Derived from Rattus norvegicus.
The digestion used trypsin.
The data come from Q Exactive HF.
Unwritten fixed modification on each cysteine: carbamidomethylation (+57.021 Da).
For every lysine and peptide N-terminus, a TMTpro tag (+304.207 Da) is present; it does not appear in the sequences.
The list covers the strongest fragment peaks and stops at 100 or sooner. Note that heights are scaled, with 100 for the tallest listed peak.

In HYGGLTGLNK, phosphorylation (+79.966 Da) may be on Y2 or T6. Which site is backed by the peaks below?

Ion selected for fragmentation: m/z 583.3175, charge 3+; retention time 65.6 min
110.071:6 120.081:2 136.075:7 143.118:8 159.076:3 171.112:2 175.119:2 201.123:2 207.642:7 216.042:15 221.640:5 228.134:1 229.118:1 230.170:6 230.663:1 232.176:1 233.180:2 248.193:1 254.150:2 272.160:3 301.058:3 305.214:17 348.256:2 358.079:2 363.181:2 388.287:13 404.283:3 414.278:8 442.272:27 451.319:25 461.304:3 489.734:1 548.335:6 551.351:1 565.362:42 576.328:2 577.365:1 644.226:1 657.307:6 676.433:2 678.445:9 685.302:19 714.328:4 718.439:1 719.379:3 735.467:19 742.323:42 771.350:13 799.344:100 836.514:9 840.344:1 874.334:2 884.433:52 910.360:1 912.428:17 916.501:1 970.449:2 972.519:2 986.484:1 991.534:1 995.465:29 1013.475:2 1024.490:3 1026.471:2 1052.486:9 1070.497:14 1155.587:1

Y2 is the site: HY[Phospho]GGLTGLNK. Localization to Y2 is in line with b2 at 685.302, b3 at 742.323 and b4 at 799.344; localization to T6 is not.

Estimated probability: 0.99
Peak annotations:
451.319,y1
565.362,y2
678.445,y3
735.467,y4
836.514,y5
442.272,b1
221.640,b1^2
685.302,b2
742.323,b3
799.344,b4
912.428,b5
1013.475,b6
1070.497,b7
548.335,y2-NH3
718.439,y4-NH3
995.465,b6-H2O
1052.486,b7-H2O
414.278,a1
657.307,a2
714.328,a3
771.350,a4
884.433,a5
143.118,int. GL-CO
159.076,int. TG
171.112,int. GL
228.134,int. LN
254.150,int. GLT-H2O
272.160,int. GLT
301.058,int. Y[Phospho]G
358.079,int. Y[Phospho]GG
110.071,Imm-H
136.075,Imm-Y
216.042,Imm-Y(ph)
305.214,intact tag